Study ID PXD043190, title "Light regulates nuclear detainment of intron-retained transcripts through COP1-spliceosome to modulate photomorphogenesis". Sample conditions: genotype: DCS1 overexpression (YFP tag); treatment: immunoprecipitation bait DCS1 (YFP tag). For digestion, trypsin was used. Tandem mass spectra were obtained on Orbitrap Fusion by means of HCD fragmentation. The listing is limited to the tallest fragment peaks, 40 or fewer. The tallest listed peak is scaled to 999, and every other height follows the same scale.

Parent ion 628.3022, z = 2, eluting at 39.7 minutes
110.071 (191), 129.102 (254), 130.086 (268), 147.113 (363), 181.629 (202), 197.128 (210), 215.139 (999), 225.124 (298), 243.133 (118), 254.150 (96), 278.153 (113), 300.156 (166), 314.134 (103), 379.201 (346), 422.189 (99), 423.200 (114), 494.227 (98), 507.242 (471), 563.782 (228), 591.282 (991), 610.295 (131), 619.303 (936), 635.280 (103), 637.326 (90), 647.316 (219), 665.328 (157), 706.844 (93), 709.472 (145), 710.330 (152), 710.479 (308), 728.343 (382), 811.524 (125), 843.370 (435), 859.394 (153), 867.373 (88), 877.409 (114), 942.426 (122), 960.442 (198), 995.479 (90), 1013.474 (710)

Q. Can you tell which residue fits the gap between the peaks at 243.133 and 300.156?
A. The gap amounts to 57.023; the matching residue is glycine (G) at residue mass 57.021.

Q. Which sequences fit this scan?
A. {"ELGLDHPDTMK": "99%"}

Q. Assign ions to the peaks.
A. 110.071 -> imm(H) | 129.102 -> y1-H2O | 130.086 -> y1-NH3 | 147.113 -> y1 | 215.139 -> a2 | 225.124 -> b2-H2O | 243.133 -> b2 | 278.153 -> y2 | 300.156 -> b3 | 314.134 -> int(PDT) | 379.201 -> y3 | 422.189 -> y7^2+ | 423.200 -> int(GLDH) | 494.227 -> y4 | 507.242 -> y9^2+ | 563.782 -> y10^2+ | 591.282 -> y5 | 619.303 -> p-H2O^2+ | 647.316 -> b6-H2O | 665.328 -> b6 | 710.330 -> y6-H2O | 728.343 -> y6 | 843.370 -> y7 | 859.394 -> b8-H2O | 877.409 -> b8 | 960.442 -> b9-H2O | 1013.474 -> y9

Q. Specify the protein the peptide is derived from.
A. Protein REDUCED CHLOROPLAST COVERAGE 2 (REC2, F4JKH6), residues 967 to 977 (shared; other genes: 13).

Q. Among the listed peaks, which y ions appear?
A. y1, y2, y3, y4, y5, y6, y7, y9 and y10.

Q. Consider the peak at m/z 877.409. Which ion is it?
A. m/z 877.409 is labelled b8, which refers to the first 8 residues (ELGLDHPD), charge 1+.